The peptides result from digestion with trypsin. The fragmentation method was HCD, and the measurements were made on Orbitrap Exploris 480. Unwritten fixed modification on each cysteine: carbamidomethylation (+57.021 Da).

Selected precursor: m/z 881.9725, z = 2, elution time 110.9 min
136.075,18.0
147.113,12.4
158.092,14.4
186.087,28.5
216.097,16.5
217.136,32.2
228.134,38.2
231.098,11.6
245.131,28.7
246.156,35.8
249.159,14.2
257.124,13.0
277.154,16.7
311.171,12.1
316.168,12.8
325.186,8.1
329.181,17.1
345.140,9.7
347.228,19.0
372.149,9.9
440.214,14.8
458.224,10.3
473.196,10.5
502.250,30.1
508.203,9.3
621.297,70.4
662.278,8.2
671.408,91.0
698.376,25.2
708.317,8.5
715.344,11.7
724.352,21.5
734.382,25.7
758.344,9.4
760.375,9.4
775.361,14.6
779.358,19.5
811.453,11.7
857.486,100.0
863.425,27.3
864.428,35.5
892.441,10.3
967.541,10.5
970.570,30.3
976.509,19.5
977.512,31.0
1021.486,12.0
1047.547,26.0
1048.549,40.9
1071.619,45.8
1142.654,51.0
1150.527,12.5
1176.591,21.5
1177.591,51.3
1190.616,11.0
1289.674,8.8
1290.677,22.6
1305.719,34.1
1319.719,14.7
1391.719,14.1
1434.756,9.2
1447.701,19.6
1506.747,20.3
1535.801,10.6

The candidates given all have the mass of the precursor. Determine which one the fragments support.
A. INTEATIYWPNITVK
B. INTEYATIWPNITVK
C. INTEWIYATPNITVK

B
b and y ions matched: 10 for A, 13 for B and 9 for C.

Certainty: secure
Assigned peaks: Imm-Y at 136.075 | y1 at 147.113 | internal-NT at 216.097 | b2 at 228.134 | internal-TE at 231.098 | b3-18 at 311.171 | internal-PNI at 325.186 | b3 at 329.181 | internal-NTE at 345.140 | y3 at 347.228 | b4-18 at 440.214 | b4 at 458.224 | internal-NTEY at 508.203 | y6 at 671.408 | b7-18 at 775.361 | y7 at 857.486 | y8 at 970.570 | y9 at 1071.619 | y10 at 1142.654 | y11 at 1305.719 | y12 at 1434.756 | y13 at 1535.801
Probably co-isolated: NAADTLEALEIPYDAR, charge 2, m/z 881.43; its peaks: b2 at 186.087 | y2 at 246.156 | b3 at 257.124 | b4 at 372.149 | b5 at 473.196 | y5 at 621.297 | y6 at 734.382 | y7 at 863.425 | y8 at 976.509 | y9 at 1047.547 | y10 at 1176.591 | y11 at 1289.674